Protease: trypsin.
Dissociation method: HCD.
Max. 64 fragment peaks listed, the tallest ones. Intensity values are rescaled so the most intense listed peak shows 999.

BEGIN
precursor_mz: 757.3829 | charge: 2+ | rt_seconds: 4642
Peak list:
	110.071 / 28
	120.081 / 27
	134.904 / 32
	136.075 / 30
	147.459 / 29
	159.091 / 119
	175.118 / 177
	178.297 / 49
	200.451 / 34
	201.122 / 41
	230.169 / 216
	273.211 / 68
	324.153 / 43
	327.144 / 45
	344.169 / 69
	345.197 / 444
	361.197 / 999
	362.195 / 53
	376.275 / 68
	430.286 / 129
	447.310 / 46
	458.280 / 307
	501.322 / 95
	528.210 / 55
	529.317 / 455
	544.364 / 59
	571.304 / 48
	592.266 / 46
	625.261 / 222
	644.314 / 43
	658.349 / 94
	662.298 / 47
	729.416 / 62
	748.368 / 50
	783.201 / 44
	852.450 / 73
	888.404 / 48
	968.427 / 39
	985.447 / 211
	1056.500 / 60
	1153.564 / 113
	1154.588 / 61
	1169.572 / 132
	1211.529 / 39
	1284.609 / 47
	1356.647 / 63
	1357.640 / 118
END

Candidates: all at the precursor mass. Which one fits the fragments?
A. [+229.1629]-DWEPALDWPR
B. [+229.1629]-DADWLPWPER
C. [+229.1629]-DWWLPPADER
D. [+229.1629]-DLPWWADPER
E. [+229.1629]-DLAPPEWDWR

Pick E, [+229.1629]-DLAPPEWDWR. Matched b and y ion counts: 4 for A, 3 for B, 3 for C, 5 for D and 10 for E.

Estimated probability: 0.99
Labelled peaks:
y1: 175.118
y2: 361.197
y4: 662.298
y6: 888.404
y7: 985.447
y9: 1169.572
b1: 345.197
b2: 458.280
b3: 529.317
b8: 1153.564
y2-NH3: 344.169
y7-NH3: 968.427
a2: 430.286
a3: 501.322
p-H2O++: 748.368
int(PPE): 324.153
int(PEWD): 528.210
int(PPEWD): 625.261
imm(W): 159.091
whole tag: 230.169